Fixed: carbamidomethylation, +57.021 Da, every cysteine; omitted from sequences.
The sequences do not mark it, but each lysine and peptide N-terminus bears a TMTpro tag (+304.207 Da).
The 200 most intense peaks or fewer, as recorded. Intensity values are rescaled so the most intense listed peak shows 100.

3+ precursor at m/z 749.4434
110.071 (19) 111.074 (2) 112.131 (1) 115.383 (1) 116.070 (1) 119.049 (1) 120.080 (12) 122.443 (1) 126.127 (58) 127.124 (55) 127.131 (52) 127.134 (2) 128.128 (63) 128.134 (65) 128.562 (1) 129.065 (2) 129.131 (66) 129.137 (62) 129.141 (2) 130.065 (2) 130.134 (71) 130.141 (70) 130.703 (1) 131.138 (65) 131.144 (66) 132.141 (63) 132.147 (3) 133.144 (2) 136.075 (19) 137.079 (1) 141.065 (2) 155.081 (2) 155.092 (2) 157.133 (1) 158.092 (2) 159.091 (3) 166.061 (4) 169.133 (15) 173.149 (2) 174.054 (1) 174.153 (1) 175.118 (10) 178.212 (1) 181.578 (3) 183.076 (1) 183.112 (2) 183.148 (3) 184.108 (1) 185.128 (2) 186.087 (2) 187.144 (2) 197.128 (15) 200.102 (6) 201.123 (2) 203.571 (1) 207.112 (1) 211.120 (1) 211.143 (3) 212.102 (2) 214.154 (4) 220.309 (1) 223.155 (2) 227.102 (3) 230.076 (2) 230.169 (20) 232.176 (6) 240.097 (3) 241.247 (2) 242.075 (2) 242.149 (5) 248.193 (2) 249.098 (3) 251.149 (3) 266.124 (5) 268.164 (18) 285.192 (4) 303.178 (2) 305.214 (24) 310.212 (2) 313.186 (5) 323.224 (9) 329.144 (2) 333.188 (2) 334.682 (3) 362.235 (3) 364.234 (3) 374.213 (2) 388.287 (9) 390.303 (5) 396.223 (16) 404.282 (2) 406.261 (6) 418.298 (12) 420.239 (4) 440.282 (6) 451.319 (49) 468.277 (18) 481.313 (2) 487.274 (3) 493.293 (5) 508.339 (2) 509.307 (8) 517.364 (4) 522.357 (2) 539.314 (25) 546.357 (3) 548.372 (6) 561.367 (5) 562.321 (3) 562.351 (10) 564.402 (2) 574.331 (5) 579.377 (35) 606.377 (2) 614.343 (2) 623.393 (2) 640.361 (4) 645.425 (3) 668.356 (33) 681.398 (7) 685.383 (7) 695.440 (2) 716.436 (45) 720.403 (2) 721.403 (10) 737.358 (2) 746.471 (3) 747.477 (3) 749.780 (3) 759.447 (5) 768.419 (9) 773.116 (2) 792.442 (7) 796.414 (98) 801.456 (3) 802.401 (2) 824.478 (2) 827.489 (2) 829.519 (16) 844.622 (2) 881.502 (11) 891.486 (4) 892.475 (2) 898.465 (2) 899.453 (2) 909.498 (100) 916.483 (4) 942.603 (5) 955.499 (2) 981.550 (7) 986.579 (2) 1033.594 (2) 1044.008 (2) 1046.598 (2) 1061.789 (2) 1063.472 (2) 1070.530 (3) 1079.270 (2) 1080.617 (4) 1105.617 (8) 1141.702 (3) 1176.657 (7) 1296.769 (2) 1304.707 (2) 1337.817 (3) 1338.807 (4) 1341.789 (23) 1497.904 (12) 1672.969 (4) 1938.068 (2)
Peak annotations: immonium H at 110.071, immonium H iso1 at 111.074, reporter ion at 126.127, reporter ion at 127.124, reporter ion at 127.131, reporter ion at 127.134, reporter ion at 128.128, reporter ion at 128.134, reporter ion at 129.131, reporter ion at 129.137, reporter ion at 129.141, reporter ion at 130.134, reporter ion at 130.141, reporter ion at 131.138, reporter ion at 131.144, reporter ion at 132.141, reporter ion at 132.147, reporter ion at 133.144, immonium Y at 136.075, immonium Y iso1 at 137.079, internal PV-CO at 169.133, internal LP-CO at 183.148, internal PV at 197.128, internal AQ at 200.102, internal LP at 211.143, internal QL-CO at 214.154, internal IH-CO at 223.155, internal QL at 242.149, internal IH at 251.149, internal HQ at 266.124, internal PVA at 268.164, tag ion at 305.214, internal LPV at 310.212, internal AQI at 313.186, internal AEQ at 329.144, internal IIH at 364.234, internal PVAQ at 396.223, a1 at 440.282, y1 at 451.319, b1 at 468.277, internal PVAQI at 509.307, b2 at 539.314, y2-H2O at 561.367, y2-NH3 at 562.351, y2 at 579.377, a3 at 640.361, b3 at 668.356, y3 at 716.436, a4 at 768.419, b4 at 796.414, y4 at 829.519, a5 at 881.502, b5-H2O at 891.486, b5-NH3 at 892.475, b5 at 909.498, y5 at 942.603, b7 at 1105.617, y7 at 1141.702, b8 at 1176.657, b9 at 1304.707, y9 at 1337.817
Best candidate: YAEQLPVAQIIHQK (99%)
Calculated mass: 2245.3080 Da
Precursor mass error: +0.2 ppm
Share of listed intensity explained: 79%
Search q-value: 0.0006
From protein: GPI-anchor transamidase (Pigk, Q9CXY9)
Protein positions: 345-358
Measured neutral mass: 2245.308 Da
Order not fixed by the main ion series: P6-V7

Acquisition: The analysed material came from Mus musculus. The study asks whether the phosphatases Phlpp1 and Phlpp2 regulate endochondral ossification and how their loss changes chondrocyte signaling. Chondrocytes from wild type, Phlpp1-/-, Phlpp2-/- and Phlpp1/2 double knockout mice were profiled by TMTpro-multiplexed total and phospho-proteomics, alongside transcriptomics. The sample: material: chondrocytes; extract: total protein (unenriched); fraction: 12. The enzyme used for digestion was trypsin. Analysis was carried out on Orbitrap Fusion Lumos.